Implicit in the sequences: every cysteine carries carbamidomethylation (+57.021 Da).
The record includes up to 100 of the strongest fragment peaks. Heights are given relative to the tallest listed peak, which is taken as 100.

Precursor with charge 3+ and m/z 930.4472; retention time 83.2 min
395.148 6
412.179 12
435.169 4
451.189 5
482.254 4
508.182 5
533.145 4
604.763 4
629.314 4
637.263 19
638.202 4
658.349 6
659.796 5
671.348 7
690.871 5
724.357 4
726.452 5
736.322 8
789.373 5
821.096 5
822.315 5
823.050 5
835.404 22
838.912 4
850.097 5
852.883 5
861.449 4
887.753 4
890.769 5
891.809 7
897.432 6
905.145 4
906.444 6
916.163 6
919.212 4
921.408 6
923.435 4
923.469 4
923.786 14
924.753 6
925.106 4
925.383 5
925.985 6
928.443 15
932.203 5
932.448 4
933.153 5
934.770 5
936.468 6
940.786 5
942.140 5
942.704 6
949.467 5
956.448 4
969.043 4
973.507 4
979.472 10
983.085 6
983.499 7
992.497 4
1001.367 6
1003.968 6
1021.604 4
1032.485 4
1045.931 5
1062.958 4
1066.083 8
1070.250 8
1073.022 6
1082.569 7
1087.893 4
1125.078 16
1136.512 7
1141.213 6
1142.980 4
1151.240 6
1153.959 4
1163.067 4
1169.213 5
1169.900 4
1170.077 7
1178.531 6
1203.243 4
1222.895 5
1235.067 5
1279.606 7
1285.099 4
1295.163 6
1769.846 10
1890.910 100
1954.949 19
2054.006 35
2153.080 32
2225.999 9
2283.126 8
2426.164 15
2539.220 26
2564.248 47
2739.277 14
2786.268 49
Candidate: (pyro)-QNPQGEVVVSNGYFVHYFAPSDVPR
Estimated confidence: good
Alternative assignments: none found
Modified residues: cyclisation to pyroglutamate on the N-terminus; Elemental formula: C128H181N33O38; Theoretical neutral mass: 2788.3245 Da; Error: -1.7 ppm; Backbone bonds with an ion: 6 of 24; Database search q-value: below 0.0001; Observed mass: 2788.320 Da; Order taken from the database: Q1-N2, P3-Q4, G5-E6, S10-R25
What each peak is:
ion	m/z
y_16++	928.44
y_17 +V	1954.95
y_18 +V	2054.01
y_19 +V	2153.08
y_21++ +GE	1170.08
y_23 +PQ	2564.25
b_4	451.19
b_6 +GE	637.26
b_7 +V	736.32
b_8 +V	835.40
y_7-NH3	724.36

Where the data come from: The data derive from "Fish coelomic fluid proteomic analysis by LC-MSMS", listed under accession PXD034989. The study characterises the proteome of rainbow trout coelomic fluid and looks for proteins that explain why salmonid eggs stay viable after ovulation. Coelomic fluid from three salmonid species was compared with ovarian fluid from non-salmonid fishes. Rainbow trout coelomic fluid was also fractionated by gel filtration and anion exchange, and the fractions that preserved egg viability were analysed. Protein digestion was performed with trypsin. Source instrument: timsTOF Pro.